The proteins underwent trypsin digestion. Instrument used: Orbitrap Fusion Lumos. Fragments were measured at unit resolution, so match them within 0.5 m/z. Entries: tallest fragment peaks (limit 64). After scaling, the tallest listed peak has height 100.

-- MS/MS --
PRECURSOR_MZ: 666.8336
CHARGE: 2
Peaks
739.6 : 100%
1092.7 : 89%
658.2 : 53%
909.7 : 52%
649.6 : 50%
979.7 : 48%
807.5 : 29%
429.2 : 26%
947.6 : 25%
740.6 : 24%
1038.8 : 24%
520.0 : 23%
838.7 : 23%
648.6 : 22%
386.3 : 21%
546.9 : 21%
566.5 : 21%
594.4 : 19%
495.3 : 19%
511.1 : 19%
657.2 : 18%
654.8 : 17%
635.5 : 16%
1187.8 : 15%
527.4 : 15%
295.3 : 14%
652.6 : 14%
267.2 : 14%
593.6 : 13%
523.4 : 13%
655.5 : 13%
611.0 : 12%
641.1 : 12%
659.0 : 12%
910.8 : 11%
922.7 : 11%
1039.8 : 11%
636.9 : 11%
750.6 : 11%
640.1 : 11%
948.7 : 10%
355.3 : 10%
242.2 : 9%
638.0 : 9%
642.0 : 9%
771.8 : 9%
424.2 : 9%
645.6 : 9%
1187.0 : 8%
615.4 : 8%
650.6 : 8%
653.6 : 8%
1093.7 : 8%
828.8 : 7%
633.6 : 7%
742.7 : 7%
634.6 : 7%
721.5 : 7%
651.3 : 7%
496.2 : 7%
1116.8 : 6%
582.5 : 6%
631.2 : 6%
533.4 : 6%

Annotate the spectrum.
386.3 = y4+, 523.4 = y5+, 652.6 = y6+, 739.6 = y7+, 838.7 = y8+, 909.7 = y9+, 1038.8 = y10+, 520.0 = y10++, 593.6 = y11++, 295.3 = b2+, 424.2 = b3+, 495.3 = b4+, 594.4 = b5+, 947.6 = b8+, 635.5 = y6-NH3+, 721.5 = y7-H2O+, 267.2 = a2+, 566.5 = a5+, 658.2 = p-H2O++, 496.2 = b4+ isotope, 653.6 = y6+ isotope, 740.6 = y7+ isotope, 910.8 = y9+ isotope, 948.7 = b8+ isotope, 1039.8 = y10+ isotope

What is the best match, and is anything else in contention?
FFEAVSEHPAAK - 0.99

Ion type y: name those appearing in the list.
y4, y5, y6, y7, y8, y9, y10 and y11.

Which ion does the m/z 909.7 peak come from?
m/z 909.7 is due to y9+, that is, the last 9 residues (AVSEHPAAK), charge 1+.

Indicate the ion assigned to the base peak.
The ion observed at m/z 739.6 is y7+. It represents the last 7 residues (SEHPAAK), charge 1+.